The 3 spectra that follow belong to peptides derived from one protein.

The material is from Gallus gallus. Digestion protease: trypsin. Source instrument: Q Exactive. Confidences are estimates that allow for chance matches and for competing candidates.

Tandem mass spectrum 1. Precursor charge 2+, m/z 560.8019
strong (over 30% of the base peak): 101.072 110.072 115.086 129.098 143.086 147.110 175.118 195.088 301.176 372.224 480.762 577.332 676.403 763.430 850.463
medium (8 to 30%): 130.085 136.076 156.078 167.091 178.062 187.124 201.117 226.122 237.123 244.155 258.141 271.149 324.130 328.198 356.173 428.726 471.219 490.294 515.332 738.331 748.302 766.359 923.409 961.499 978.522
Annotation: 101.072 is imm Q | 115.086 is a2 | 175.118 is y1 | 372.224 is y3-NH3 | 480.762 is y9-H2O^2 | 490.294 is y4 | 577.332 is y5 | 676.403 is y6 | 763.430 is y7 | 850.463 is y8 | 961.499 is y9-NH3 | 978.522 is y9
Putative peptide: AAQSSVSTITR (very high, 99%)

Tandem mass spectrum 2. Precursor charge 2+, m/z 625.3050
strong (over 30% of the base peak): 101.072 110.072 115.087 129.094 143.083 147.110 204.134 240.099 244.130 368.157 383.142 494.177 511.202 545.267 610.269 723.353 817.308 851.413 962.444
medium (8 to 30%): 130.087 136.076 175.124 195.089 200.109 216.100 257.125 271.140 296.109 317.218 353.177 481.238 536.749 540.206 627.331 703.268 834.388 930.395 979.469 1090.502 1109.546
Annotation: 101.072 is imm Q | 115.087 is a2 | 130.087 is y1-NH3 | 143.083 is b2 | 216.100 is int(QS) | 257.125 is int(QQ) | 271.140 is b3 | 296.109 is y2 | 353.177 is y6-H2O^2 | 383.142 is y3 | 481.238 is y8-H2O^2 | 494.177 is y4-NH3 | 511.202 is y4 | 545.267 is y9-H2O^2 | 610.269 is y5 | 723.353 is y6 | 834.388 is y7-NH3 | 851.413 is y7 | 962.444 is y8-NH3 | 979.469 is y8 | 1090.502 is y9-NH3
Putative peptide: AAQQQLVQSC[+45.9877]K (very high, 99%)

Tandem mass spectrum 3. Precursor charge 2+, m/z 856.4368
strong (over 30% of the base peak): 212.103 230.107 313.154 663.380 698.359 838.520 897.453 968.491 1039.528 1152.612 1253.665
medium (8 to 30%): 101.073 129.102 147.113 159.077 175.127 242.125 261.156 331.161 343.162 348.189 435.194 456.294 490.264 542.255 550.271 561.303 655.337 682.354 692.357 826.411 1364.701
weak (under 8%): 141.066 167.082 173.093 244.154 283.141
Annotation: 129.102 is y1-H2O | 141.066 is b2-H2O | 147.113 is y1 | 159.077 is b2 | 173.093 is int(AT) | 212.103 is b3-H2O | 261.156 is y2 | 313.154 is b4-H2O | 331.161 is b4 | 348.189 is y3 | 490.264 is y5 | 542.255 is b6-H2O | 561.303 is y6 | 655.337 is b7-H2O | 682.354 is y14-H2O^2 | 698.359 is y7 | 826.411 is y8 | 897.453 is y9 | 968.491 is y10 | 1039.528 is y11 | 1152.612 is y12 | 1253.665 is y13 | 1364.701 is b15
Putative peptide: ASATQTIAAAQHAAASNK (very high, 99%)

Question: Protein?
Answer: Talin-1 (TLN1, P54939).